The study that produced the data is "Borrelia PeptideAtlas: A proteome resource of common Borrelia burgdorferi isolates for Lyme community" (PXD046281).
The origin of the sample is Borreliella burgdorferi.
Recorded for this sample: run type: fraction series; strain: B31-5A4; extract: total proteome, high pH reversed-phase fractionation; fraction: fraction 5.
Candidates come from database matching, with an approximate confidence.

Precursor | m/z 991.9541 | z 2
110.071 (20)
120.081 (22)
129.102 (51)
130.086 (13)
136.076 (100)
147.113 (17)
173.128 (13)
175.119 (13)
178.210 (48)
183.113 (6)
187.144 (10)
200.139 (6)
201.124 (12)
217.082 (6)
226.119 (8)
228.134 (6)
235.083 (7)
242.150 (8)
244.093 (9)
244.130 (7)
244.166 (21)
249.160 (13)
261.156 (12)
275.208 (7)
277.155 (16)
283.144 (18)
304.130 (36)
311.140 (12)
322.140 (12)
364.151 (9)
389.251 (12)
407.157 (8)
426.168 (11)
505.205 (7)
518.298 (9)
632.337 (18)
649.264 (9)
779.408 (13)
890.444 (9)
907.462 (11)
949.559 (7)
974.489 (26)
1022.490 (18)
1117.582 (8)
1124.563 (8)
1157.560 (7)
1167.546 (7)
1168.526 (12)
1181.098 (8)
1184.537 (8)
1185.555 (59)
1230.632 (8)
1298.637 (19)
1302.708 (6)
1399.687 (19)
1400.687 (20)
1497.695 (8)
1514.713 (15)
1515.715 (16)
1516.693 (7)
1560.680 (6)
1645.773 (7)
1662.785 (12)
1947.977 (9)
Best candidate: GTYFDTIYN(deam)QFNEKNK (prob. 90%)
Mods: deamidation on N9 | Formula: C90H127N21O30 | Calculated monoisotopic mass: 1981.9058 Da | Precursor neutral mass: 1981.894 Da | Residues the ladder does not order: G1-Y3
Fragment ions: 120.081 = imm(F), 129.102 = y1-H2O, 130.086 = y1-NH3, 136.076 = imm(Y), 147.113 = y1, 217.082 = internal-DT, 244.093 = internal-N(deam)Q, 244.130 = y2-NH3, 249.160 = internal-IY-CO, 261.156 = y2, 277.155 = internal-IY, 283.144 = internal-YF-CO, 304.130 = b3-H2O, 311.140 = internal-YF, 322.140 = b3, 364.151 = internal-FDT, 389.251 = y3, 407.157 = internal-YN(deam)Q, 426.168 = internal-YFD, 505.205 = internal-N(deam)QFN, 518.298 = y4, 632.337 = y5, 779.408 = y6, 890.444 = y7-NH3, 907.462 = y7, 1022.490 = y8, 1167.546 = y9-H2O, 1168.526 = y9-NH3, 1185.555 = y9, 1298.637 = y10, 1399.687 = y11, 1400.687 = y11 isotope, 1497.695 = y12-NH3, 1514.713 = y12, 1515.715 = y12 isotope